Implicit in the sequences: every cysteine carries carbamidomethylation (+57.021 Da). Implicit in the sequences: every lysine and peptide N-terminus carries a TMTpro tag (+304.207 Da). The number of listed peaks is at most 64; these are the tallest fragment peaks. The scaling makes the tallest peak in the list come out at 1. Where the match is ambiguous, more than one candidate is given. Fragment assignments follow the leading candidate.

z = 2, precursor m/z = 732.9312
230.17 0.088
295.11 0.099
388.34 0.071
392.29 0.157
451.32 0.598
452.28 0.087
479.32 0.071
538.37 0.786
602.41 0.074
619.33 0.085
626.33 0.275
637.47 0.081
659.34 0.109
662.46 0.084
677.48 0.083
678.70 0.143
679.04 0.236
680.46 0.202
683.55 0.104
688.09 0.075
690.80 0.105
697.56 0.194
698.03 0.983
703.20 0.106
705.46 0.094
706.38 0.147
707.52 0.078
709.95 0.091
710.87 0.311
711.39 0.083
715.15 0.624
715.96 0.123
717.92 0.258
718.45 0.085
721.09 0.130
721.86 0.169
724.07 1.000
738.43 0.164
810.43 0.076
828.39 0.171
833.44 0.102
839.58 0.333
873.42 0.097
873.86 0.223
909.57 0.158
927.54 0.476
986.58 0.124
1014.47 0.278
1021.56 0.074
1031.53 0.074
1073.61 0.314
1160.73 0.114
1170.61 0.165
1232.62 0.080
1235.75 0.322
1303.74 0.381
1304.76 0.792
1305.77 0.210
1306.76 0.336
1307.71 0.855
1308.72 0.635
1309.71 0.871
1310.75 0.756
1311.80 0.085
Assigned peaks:
mz,ion
538.37,y(2)
637.47,y(3)
738.43,y(4)
839.58,y(5)
986.58,y(6)
1073.61,y(7)
392.29,b(1)
479.32,b(2)
626.33,b(3)
828.39,b(5)
927.54,b(6)
1014.47,b(7)
619.33,y(3)-H2O
810.43,b(5)-H2O
909.57,b(6)-H2O
451.32,y(1) or a(2)
724.07,p-H2O²⁺
Top candidate: SSFTTVSK [99%]
Molecular formula: C53[13C]14H111N11[15N]4O20; Error: -0.2 ppm; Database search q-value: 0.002; Peptide ends: one end was not made by the enzyme

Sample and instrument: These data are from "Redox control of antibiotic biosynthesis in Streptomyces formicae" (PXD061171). The sample was taken from Streptomyces formicae. The sample: material: whole-cell biomass; medium: SFM agar; time: 5 days growth. Digestion: trypsin. Acquisition details: instrument Orbitrap Eclipse, fragmentation CID. Fragment m/z values are accurate only to about 0.5.